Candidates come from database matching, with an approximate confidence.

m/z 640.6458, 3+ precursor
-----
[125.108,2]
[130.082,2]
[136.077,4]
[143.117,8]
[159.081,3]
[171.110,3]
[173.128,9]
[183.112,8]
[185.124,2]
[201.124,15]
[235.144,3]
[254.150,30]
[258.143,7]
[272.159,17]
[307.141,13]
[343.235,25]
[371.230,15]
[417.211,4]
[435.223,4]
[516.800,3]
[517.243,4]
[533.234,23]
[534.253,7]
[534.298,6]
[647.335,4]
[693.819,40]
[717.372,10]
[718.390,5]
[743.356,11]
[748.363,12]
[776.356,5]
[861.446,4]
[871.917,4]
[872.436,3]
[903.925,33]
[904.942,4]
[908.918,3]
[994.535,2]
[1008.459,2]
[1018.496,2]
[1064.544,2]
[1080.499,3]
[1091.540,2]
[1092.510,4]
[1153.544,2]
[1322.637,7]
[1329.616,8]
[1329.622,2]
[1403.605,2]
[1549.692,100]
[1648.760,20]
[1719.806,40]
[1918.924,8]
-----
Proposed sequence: LSAVYGGTYM[Oxidation]LSKPEC[Carbamidomethyl]K, very strong, 99%
Modified residues: oxidation on M10 and carbamidomethylation on C16 | Formula: C84H134N20O27S2 | Monoisotopic mass: 1918.9169 Da | Precursor mass error: -0.7 ppm | Explained intensity: 81% | Bonds covered: 10 of 16 | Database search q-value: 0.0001 | Precursor neutral mass: 1918.916 Da | Stretches of unproven order: G7-M10, S12-K13, P14-E15, C16-K17
Peak identities:
-----
[125.108,2] = unknown
[130.082,2] = unknown
[136.077,4] = imm(Y)
[143.117,8] = internal AV-CO
[159.081,3] = unknown
[171.110,3] = internal AV
[173.128,9] = a2
[183.112,8] = b2-H2O
[185.124,2] = unknown
[201.124,15] = b2
[235.144,3] = unknown
[254.150,30] = b3-H2O
[258.143,7] = internal SAV
[272.159,17] = b3
[307.141,13] = y2
[343.235,25] = a4
[371.230,15] = b4
[417.211,4] = unknown
[435.223,4] = unknown
[516.800,3] = unknown
[517.243,4] = unknown
[533.234,23] = y4
[534.253,7] = unknown
[534.298,6] = b5
[647.335,4] = unknown
[693.819,40] = y12^2
[717.372,10] = unknown
[718.390,5] = unknown
[743.356,11] = unknown
[748.363,12] = y6
[776.356,5] = unknown
[861.446,4] = y7
[871.917,4] = y16-CH4SO^2
[872.436,3] = unknown
[903.925,33] = y16^2
[904.942,4] = unknown
[908.918,3] = unknown
[994.535,2] = unknown
[1008.459,2] = unknown
[1018.496,2] = unknown
[1064.544,2] = unknown
[1080.499,3] = unknown
[1091.540,2] = unknown
[1092.510,4] = unknown
[1153.544,2] = y9-H2O
[1322.637,7] = y12-CH4SO
[1329.616,8] = y11
[1329.622,2] = unknown
[1403.605,2] = unknown
[1549.692,100] = y13
[1648.760,20] = y14
[1719.806,40] = y15
[1918.924,8] = unknown
-----

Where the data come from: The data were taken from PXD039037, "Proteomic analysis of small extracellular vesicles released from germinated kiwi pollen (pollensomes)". Derived from Actinidia chinensis. Sample details: material: extracellular vesicles from pollen; treatment: germinated pollen; medium: germination medium (10% sucrose, boric acid, calcium nitrate). The protease here was trypsin. Instrument for these spectra: TripleTOF 6600.